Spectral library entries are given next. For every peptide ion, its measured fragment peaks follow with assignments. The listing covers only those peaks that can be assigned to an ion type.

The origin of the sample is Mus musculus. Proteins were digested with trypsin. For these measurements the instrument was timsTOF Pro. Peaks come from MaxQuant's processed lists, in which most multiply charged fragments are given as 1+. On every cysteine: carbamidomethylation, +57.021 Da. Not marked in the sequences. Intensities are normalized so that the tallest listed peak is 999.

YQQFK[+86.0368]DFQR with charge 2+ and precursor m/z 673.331
292.128|73 b2;
420.188|76 b3;
450.248|32 y3;
539.262|18 a4;
565.273|110 y4;
567.258|38 b4;
779.404|143 y5;
781.397|40 b5;
896.410|17 b6;
926.471|226 y6;
1036.527|10 y7-18;
1037.511|54 y7-17;
1043.483|13 b7;
1054.532|475 y7;
1164.579|73 y8-18;
1182.592|80 y8;
1345.656|999 prec
Posterior probability: 90%

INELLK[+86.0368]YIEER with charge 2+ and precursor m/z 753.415
357.175|186 b3;
433.203|107 y3;
453.232|33 b4-17;
470.264|132 b4;
546.289|120 y4;
583.348|57 b5;
709.350|490 y5;
780.451|39 b6-17;
797.478|130 b6;
923.483|501 y6;
943.512|25 b7-17;
960.543|44 b7;
1036.571|294 y7;
1149.656|102 y8;
1392.736|138 y10;
1505.823|999 prec
Posterior probability: 90%

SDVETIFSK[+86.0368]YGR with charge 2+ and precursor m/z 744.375
302.134|49 b3;
395.203|189 y3;
431.175|142 b4;
504.228|35 a5;
514.216|105 b5-18;
532.226|215 b5;
609.338|132 y4;
627.302|523 b6-18;
645.307|185 b6;
696.368|513 y5;
774.363|80 b7-18;
792.380|34 b7;
843.437|999 y6;
956.523|433 y7;
1057.563|344 y8;
1168.598|50 y9-18;
1186.610|241 y9;
1267.677|58 y10-18
Posterior probability: 90%